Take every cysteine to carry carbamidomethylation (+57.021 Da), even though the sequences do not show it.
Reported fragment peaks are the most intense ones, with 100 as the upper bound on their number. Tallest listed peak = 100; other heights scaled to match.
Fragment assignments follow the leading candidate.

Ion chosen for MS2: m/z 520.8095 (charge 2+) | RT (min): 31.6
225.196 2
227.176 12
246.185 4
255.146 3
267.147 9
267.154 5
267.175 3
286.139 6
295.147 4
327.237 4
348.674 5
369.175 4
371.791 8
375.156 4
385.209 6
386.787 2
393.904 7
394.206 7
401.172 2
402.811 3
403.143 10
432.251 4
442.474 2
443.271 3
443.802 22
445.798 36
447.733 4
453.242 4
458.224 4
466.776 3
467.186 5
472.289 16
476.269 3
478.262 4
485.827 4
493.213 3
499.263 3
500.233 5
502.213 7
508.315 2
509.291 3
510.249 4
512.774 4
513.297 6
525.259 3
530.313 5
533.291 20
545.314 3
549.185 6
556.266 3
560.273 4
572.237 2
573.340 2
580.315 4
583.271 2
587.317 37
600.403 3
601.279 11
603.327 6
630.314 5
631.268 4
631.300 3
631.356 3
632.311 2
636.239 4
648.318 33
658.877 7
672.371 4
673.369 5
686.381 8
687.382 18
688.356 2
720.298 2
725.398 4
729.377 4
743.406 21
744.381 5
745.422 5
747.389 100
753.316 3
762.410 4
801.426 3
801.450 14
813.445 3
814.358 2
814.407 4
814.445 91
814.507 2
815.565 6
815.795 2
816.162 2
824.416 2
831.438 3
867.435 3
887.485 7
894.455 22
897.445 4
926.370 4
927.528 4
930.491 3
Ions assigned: 472.289 = y4, 587.317 = y5, 686.381 = y6, 743.406 = y7, 814.445 = y8, 927.528 = y9, 227.176 = b2, 255.146 = y2-17, 725.398 = y7-18
Shortlist:
1. LIAGVDSLPR | almost certain, 99%
Mods: none | Chemical formula: C46H81N13O14 | Calculated mass: 1039.6026 Da | Precursor mass error: +1.8 ppm | Bond coverage: 6 of 9 | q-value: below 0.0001 | Precursor neutral mass: 1039.604 Da
Further peaks fit a co-eluting peptide: FFVDTADVK, charge 2, m/z 521.27; its peaks: 295.147 = b2, 533.291 = y5, 648.318 = y6, 747.389 = y7, 894.455 = y8

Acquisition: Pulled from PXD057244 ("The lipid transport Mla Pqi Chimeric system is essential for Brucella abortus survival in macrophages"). Species sampled: Brucella abortus. The sample: material: cell lysate; extract: Strep-tag affinity pull-down of MpcA (MagStrep XT beads). Peptides were produced with trypsin as the protease. Note that the instrument was timsTOF Pro.